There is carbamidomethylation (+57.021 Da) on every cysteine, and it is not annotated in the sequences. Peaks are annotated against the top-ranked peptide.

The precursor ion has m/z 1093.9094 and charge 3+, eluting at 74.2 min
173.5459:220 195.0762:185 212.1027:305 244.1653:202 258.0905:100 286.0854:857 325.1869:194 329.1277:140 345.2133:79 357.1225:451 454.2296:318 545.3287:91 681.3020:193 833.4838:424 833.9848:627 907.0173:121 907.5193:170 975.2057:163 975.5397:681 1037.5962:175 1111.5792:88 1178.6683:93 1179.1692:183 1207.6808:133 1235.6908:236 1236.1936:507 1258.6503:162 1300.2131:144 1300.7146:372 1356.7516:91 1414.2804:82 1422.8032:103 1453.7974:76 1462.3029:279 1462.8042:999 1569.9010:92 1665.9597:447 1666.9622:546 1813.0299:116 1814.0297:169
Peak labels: 244.1653 [y2 +PK]; 345.2133 [y3 +T]; 545.3287 [y5 +SL]; 1665.9597 [y15]; 833.4838 [y15²⁺]; 1813.0299 [y16 +F]; 907.0173 [y16²⁺]; 1178.6683 [y21²⁺]; 1235.6908 [y23²⁺ +GG]; 1300.2131 [y24²⁺ +E]; 1356.7516 [y25²⁺ +L]; 1462.3029 [y27²⁺ +PN]; 975.2057 [y27³⁺]; 286.0854 [b2 +[+27.9949]-CP]; 357.1225 [b3 +A]; 681.3020 [b6 +PNL]; 1453.7974 [y27-NH3²⁺]; 258.0905 [a2]; 329.1277 [a3]; 212.1027 [int. GGP]; 325.1869 [int. PNL]; 454.2296 [int. PNLE]; 833.9848 [y15²⁺+i]; 907.5193 [y16²⁺+i]; 1179.1692 [y21²⁺+i]; 1236.1936 [y23²⁺+i]; 1300.7146 [y24²⁺+i]; 1666.9622 [y15+i]; 1814.0297 [y16+i]
Candidate sequences: {"[+27.9949]-CPAPNLEGGPSVFIFPPNIKDVLMISLTPK": "very weak, 35%"}
Observed mass: 3278.706 Da

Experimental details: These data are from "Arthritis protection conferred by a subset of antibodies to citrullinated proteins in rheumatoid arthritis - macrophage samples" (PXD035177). Species sampled: Mus musculus. Sample conditions: material: macrophage protein extract; treatment: LPS stimulation overnight; dose: 500 ng/ml LPS; extract: immunoprecipitation with biotinylated monoclonal antibody. Digestion protease: trypsin. MS/MS on Orbitrap Fusion Lumos, fragmentation by HCD.